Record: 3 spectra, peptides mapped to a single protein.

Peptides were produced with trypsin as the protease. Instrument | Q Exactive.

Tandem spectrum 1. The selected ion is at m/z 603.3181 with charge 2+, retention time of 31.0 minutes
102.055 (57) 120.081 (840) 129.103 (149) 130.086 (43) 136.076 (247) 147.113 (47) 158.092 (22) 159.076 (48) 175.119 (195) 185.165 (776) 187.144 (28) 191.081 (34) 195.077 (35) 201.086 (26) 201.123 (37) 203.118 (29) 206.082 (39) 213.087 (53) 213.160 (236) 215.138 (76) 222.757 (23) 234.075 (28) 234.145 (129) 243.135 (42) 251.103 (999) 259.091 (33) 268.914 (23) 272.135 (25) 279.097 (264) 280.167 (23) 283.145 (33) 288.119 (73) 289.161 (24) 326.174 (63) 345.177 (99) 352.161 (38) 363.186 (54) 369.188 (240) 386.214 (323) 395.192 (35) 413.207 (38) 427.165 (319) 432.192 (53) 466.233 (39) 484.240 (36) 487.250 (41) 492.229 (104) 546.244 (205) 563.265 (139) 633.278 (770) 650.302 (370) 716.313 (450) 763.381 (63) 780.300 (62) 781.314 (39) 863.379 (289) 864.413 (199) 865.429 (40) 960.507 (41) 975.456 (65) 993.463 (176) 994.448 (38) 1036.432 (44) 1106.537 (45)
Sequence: VLETLSAEESK 99%
Annotation: 102.055 = immonium E, 129.103 = y1-H2O, 130.086 = y1-NH3, 147.113 = y1, 185.165 = a2, 213.160 = b2, 234.145 = y2, 288.119 = internal SAE, 345.177 = y3-H2O, 363.186 = y3, 492.229 = y4, 546.244 = y5-NH3, 563.265 = y5, 633.278 = y6-NH3, 650.302 = y6, 763.381 = y7, 975.456 = y9-H2O, 993.463 = y9, 1106.537 = y10

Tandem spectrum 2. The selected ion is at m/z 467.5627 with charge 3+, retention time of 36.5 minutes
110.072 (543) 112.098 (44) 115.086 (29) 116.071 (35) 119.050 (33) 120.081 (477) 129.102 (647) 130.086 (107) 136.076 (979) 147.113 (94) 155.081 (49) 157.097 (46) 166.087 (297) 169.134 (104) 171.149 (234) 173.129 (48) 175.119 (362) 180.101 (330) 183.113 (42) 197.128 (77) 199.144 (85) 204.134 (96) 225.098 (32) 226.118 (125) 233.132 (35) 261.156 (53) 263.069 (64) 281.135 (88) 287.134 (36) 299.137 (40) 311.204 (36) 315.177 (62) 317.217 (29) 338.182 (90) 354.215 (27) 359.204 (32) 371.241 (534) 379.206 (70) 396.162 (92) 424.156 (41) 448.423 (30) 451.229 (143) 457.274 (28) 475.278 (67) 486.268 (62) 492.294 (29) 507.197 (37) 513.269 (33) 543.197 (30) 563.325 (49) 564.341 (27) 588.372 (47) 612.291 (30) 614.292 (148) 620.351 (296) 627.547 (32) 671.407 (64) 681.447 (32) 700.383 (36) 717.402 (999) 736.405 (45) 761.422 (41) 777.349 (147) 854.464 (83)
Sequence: IM[+15.9949]DGGGHPGAIGFR 99%
Annotation: 110.072 = immonium H, 120.081 = immonium F, 175.119 = y1, 197.128 = b2-CH4SO, 226.118 = internal PGA, 233.132 = a2, 359.204 = y7^2, 379.206 = y3, 492.294 = y4, 513.269 = y11^2, 563.325 = y5, 620.351 = y6, 700.383 = y7-NH3, 717.402 = y7, 854.464 = y8

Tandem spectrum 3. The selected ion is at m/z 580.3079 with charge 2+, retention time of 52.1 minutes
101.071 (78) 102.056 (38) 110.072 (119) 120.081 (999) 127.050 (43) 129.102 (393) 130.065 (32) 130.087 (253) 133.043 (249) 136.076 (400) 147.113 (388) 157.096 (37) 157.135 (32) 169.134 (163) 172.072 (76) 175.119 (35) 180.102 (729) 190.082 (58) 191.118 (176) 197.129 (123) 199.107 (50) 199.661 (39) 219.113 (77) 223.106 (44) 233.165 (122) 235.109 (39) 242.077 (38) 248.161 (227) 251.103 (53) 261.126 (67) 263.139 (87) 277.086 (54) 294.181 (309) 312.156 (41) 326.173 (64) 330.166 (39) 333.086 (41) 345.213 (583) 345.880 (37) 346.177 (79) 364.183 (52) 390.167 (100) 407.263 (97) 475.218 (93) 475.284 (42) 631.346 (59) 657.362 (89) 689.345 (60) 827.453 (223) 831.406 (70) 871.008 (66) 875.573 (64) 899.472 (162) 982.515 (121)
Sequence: IM[+15.9949]ELSYIFK 99%
Annotation: 102.056 = immonium E, 120.081 = immonium F, 129.102 = y1-H2O, 130.087 = y1-NH3, 136.076 = immonium Y, 147.113 = y1, 197.129 = b2-CH4SO, 261.126 = b2, 294.181 = y2, 312.156 = internal ELS-H2O, 330.166 = internal ELS, 346.177 = internal LSY-H2O, 364.183 = internal LSY, 390.167 = b3, 407.263 = y3, 657.362 = y5, 689.345 = b6-CH4SO, 899.472 = y7, 982.515 = y8-CH4SO

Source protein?
DHH super (TPE_0165, S6A2I0, Treponema pedis).

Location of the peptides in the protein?
VLETLSAEESK (254-264), IMELSYIFK (269-277), IMDGGGHPGAIGFR (358-371).

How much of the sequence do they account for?
A total of 34 of 407 residues (8%).